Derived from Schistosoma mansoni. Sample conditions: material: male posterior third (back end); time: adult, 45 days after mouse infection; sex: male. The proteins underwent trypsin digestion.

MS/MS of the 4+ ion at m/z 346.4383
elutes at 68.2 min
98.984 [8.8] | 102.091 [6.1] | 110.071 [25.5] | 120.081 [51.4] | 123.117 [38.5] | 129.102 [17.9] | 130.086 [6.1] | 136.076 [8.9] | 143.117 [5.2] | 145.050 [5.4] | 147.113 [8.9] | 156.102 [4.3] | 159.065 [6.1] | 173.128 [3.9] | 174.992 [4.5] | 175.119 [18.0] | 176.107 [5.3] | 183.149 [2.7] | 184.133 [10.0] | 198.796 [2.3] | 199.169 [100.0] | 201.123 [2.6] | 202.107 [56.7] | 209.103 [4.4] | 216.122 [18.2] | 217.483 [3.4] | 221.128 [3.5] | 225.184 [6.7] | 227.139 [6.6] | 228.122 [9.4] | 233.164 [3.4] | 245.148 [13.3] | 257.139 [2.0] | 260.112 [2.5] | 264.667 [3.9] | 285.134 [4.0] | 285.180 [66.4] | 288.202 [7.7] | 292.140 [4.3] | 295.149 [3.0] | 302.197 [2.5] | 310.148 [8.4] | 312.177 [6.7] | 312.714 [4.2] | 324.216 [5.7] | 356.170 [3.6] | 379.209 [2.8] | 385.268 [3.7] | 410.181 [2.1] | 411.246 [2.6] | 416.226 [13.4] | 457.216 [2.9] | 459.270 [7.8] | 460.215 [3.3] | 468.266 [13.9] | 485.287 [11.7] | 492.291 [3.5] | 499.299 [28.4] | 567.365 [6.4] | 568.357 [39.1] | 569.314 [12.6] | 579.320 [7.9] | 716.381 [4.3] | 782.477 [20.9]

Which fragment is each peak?
175.119 -> y1 +R | 312.177 -> y2 +H | 411.246 -> y3 +V | 468.266 -> y4 +G | 569.314 -> y5 +T | 716.381 -> y6 +F | 310.148 -> b3 +TAH | 457.216 -> b4 +F | 295.149 -> y2-NH3 | 292.140 -> b3-H2O | 110.071 -> imm. H | 120.081 -> imm. F

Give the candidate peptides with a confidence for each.
TAHFPLFTGVHR, probability 99%

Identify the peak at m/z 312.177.
m/z 312.177: y2, the last 2 residues (HR), charge 1+.